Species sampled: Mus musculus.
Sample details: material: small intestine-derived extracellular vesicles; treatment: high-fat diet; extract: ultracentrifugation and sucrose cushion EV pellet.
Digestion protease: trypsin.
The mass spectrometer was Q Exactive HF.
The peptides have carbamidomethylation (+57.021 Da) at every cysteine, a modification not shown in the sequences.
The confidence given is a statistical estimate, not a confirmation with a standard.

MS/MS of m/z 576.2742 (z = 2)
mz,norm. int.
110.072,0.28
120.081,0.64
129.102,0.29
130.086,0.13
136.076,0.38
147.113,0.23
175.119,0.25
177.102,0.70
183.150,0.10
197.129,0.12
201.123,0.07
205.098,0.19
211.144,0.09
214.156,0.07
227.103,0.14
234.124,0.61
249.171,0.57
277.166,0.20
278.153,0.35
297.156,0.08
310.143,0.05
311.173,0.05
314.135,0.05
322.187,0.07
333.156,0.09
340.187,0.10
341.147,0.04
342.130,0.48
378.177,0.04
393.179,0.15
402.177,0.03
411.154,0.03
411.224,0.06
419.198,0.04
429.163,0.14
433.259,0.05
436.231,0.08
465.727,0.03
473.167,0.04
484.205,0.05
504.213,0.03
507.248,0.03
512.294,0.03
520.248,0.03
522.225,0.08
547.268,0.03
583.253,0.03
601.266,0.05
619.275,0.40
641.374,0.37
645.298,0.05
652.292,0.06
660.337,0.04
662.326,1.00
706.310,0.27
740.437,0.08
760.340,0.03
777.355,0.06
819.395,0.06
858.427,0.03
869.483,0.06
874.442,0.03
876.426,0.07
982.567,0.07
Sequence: GFQLSPEDMK
Match probability: 99%
Calculated mass: 1150.5329 Da; Share of listed intensity explained: 44%; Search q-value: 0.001; Order taken from the database: G1-F2
Identified fragments: 177.102 -> a2; 120.081 -> immonium F; 342.130 -> PED internal; 619.275 -> y5; 278.153 -> y2; 129.102 -> y1-H2O; 706.310 -> y6; 147.113 -> y1; 205.098 -> b2; 393.179 -> y3; 429.163 -> SPED internal; 130.086 -> y1-NH3; 333.156 -> b3; 522.225 -> y4; 819.395 -> y7; 601.266 -> y5-H2O; 310.143 -> y5^2; 314.135 -> SPE internal; 473.167 -> PEDM internal; 504.213 -> y4-H2O